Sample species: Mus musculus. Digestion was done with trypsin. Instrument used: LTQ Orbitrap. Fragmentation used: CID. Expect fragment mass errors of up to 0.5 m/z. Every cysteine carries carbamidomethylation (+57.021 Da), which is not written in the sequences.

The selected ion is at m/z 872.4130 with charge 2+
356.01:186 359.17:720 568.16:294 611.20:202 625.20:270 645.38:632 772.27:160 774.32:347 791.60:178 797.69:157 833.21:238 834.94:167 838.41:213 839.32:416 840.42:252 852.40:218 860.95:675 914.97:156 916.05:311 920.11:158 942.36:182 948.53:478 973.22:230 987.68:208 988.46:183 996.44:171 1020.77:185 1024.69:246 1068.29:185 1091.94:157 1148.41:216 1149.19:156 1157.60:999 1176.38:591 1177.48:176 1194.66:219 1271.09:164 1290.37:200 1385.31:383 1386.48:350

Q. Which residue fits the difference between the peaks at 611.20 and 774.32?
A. The difference is 163.12, which corresponds to tyrosine (Y), residue mass 163.06.

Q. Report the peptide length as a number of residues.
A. The peptide has 15 residues.

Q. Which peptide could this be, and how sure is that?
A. (-17.03)-QLMVIGMDVYHDPSR
Confidence in the match: 0.99

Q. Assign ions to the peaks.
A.
356.01  b3
359.17  y3
568.16  b5
611.20  y5
625.20  b6
645.38  y11++
774.32  y6
942.36  a9
1176.38  y10
1177.48  y10 M+1

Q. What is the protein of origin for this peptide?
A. Piwi-like protein 2 (Piwil2, Q8CDG1), residues 736 to 750.

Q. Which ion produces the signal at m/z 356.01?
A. The peak at m/z 356.01 is assigned to b3, which represents the first 3 residues (QLM), charge 1+.